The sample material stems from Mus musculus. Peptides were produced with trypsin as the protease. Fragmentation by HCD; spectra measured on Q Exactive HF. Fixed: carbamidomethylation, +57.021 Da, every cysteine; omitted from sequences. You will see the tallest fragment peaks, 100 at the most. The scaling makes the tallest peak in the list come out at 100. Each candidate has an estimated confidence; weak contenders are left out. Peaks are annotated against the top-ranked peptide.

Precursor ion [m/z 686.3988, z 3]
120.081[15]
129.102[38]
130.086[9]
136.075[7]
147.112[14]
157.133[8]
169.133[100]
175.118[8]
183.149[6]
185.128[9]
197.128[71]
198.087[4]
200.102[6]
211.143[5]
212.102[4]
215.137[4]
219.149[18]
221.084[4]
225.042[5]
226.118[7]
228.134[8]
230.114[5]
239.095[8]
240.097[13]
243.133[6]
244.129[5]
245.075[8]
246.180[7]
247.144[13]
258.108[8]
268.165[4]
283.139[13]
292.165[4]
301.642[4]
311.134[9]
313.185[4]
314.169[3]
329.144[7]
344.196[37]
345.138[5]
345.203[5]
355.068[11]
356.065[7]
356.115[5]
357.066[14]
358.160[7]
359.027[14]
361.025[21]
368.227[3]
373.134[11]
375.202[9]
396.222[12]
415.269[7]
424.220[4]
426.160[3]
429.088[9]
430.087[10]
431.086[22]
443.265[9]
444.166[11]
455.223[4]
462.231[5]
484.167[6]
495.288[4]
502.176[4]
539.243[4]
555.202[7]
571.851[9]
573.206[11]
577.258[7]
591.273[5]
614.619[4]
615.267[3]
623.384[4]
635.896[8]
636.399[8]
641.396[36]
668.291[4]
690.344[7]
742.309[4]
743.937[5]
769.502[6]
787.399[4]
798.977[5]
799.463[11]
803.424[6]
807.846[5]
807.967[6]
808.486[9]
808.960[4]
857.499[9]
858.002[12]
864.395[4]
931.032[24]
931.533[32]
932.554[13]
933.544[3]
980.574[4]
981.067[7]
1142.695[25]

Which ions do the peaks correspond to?
120.081  imm(F)
129.102  y1-H2O
130.086  y1-NH3
136.075  imm(Y)
147.112  y1
169.133  a2
183.149  internal PI-CO
197.128  b2
211.143  internal PI
212.102  internal QT-H2O
219.149  internal VF-CO
228.134  internal VQ
230.114  internal QT
244.129  internal DK
246.180  y2
247.144  internal VF
283.139  internal PGQ
292.165  internal YK
344.196  b3
345.138  internal QTD
375.202  internal FVQ
396.222  internal PGQI
415.269  a4
443.265  b4
495.288  internal PGQIV
571.851  y10(2+)
635.896  y11(2+)
636.399  y11(2+)+i
641.396  y6
743.937  y13(2+)
769.502  y7
787.399  b7
807.967  y14(2+)
857.499  y15(2+)
858.002  y15(2+)+i
931.032  y16(2+)
931.533  y16(2+)+i
932.554  y8
980.574  y17(2+)
981.067  y17(2+)+i
1142.695  y10

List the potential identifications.
PVFVQTDKPIYKPGQIVK
ID confidence: near certain, 99%